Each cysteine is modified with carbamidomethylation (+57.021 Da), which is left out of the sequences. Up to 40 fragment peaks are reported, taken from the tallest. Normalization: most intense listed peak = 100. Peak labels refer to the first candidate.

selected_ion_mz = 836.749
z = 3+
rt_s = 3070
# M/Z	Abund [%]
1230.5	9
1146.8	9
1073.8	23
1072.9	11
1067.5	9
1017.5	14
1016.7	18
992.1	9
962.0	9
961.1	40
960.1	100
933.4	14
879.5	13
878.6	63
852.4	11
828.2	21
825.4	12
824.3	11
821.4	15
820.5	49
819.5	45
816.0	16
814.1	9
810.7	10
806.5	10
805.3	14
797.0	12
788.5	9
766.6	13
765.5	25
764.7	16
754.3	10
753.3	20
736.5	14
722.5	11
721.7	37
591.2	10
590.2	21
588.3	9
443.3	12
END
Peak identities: b5 = 590.2; b5 iso1 = 591.2; y14++ = 721.7; b6 = 753.3; b6 iso1 = 754.3; y15++ or y21+++ = 764.7; b7 = 852.4; y17++ = 878.6; y18++ = 960.1; y19++ = 1016.7; b9 = 1067.5; y21++ = 1146.8
Shortlist:
1. SEM[Oxidation]LLYVQSGPVSQDATLTSHTK (confidence 90%)
Modified residues: oxidation on M3
Matched intensity: 41%
From protein: Supervillin (Svil, Q8K4L3)
Order not shown by the fragments: S1-E2, M3-L4, Q8-S9, G10-K23

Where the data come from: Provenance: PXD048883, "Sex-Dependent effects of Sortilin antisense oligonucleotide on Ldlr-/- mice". The sample material stems from Mus musculus. Experimental condition: material: aortic arch; genotype: Ldlr knockout; medium: high-fat diet; time: 15 weeks of treatment; treatment: control antisense oligonucleotide (ASO-CT). For digestion, trypsin was used. These are CID spectra acquired on Orbitrap Fusion Lumos. Expect fragment mass errors of up to 0.5 m/z.